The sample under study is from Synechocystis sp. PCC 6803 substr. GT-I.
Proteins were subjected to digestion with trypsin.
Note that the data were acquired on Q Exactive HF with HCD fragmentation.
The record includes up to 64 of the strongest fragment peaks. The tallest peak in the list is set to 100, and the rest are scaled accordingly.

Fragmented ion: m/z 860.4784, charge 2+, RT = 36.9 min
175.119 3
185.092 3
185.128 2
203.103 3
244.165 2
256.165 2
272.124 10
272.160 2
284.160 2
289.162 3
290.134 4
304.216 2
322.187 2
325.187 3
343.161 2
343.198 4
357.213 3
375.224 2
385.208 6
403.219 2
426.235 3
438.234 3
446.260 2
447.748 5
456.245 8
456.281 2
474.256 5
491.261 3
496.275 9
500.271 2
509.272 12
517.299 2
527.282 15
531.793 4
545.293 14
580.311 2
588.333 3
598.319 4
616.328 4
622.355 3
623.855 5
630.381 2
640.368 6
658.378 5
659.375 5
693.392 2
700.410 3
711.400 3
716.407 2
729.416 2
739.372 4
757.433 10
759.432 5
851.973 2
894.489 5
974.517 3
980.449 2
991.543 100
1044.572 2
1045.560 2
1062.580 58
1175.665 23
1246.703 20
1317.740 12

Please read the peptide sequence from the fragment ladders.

The precursor sits at m/z 860.4784 with charge 2+, so the neutral mass is 1718.942 Da.

Beginning at water plus a proton (19.018), read the y ions from the C-terminus:
y1 175.119: +156.101 = R
y2 289.162: +114.043 = N
y 700.410: +411.248 = a gap of unknown composition
y 757.433: +57.023 = G
y 894.489: +137.056 = H
y 991.543: +97.054 = P
y 1062.580: +71.037 = A
y 1175.665: +113.085 = L/I
y 1246.703: +71.038 = A
y 1317.740: +71.037 = A
How far from the last y ion to MH+? 402.21 = a gap of unknown composition

b ions: N-terminus first, starting mass one proton (1.007):
b2 203.103: +202.096 = a gap, perhaps A + M, or T + T
b3 290.134: +87.031 = S
b4 403.219: +113.085 = L/I
b5 474.256: +71.037 = A
b6 545.293: +71.037 = A
b7 658.378: +113.085 = L/I
b8 729.416: +71.038 = A

Combined: [202.096 Da]SLAALAPHG[411.248 Da]NR. These steps give only the mass of each gap. Any L could be I.

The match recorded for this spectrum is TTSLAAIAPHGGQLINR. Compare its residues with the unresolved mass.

- TT: calculated 202.095, observed 202.096
- GQLI: calculated 411.248, observed 411.248
Total: 1718.943 Da calculated, 1718.942 Da from the precursor.

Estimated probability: 0.99
Assigned peaks:
y1+	175.119
y2+	289.162
y6+	700.410
y7+	757.433
y8+	894.489
y8++	447.748
y9+	991.543
y9++	496.275
y10+	1062.580
y10++	531.793
y11+	1175.665
y11++	588.333
y12+	1246.703
y12++	623.855
y13+	1317.740
y13++	659.375
y15++	759.432
b2+	203.103
b3+	290.134
b4+	403.219
b5+	474.256
b6+	545.293
b7+	658.378
b8+	729.416
b15++	716.407
y9-NH3+	974.517
y10-NH3+	1045.560
b2-H2O+	185.092
b3-H2O+	272.124
b4-H2O+	385.208
b5-H2O+	456.245
b6-H2O+	527.282
b7-H2O+	640.368
b8-H2O+	711.400
a4+	375.224
a5+	446.260
a6+	517.299
a7+	630.381
precursor-NH3++	851.973
internal LA	185.128
internal LAA	256.165
internal SLA	272.160
internal SLAA	343.198